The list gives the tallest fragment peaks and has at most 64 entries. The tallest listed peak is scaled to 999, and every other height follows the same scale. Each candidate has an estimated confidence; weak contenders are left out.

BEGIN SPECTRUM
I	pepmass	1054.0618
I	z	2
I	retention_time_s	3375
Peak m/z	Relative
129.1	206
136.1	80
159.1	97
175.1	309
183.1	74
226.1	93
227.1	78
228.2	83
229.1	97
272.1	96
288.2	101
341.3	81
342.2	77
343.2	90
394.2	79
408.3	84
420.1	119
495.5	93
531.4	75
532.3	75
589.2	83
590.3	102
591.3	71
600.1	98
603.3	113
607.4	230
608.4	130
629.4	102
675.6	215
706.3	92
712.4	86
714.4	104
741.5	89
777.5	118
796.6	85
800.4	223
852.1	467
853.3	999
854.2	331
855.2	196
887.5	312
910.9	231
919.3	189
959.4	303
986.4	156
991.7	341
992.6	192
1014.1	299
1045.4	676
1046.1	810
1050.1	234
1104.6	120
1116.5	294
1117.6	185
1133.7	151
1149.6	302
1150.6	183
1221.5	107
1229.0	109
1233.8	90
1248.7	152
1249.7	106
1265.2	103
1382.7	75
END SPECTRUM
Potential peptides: {"SAEDLLERSDTLAVPVHVR": "99%"}
Formula: C90H151N27O31 | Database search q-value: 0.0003 | Protein: Protein Shroom3 (Shroom3, Q9QXN0) | Species: Mus musculus | Neutral mass: 2106.109 Da | Order taken from the database: S1-A2, R8-D10, T11-L12, P15-V18
Interpreted peaks: y1 175.1, y5 607.4, y6 706.3, y7 777.5, y9 991.7, y12^2 675.6, y14^2 796.6, y15^2 853.3, b2 159.1, b3 288.2, b6 629.4, b10 1116.5, y3-17 394.2, y5-17 590.3, precursor-18^2 1045.4, y9 13C 992.6, b10 13C 1117.6

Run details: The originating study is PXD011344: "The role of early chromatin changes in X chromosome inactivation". The sample was obtained from Mus musculus. Experimental condition: strain: TX1072 female embryonic stem cell line or derived clone; material: embryonic stem cell nuclear extract; extract: anti-FLAG immunoprecipitation, on-bead digest. Proteins were subjected to digestion with trypsin. Setup: Orbitrap Fusion, HCD. Fragment masses are of low resolution, good to about 0.5 m/z.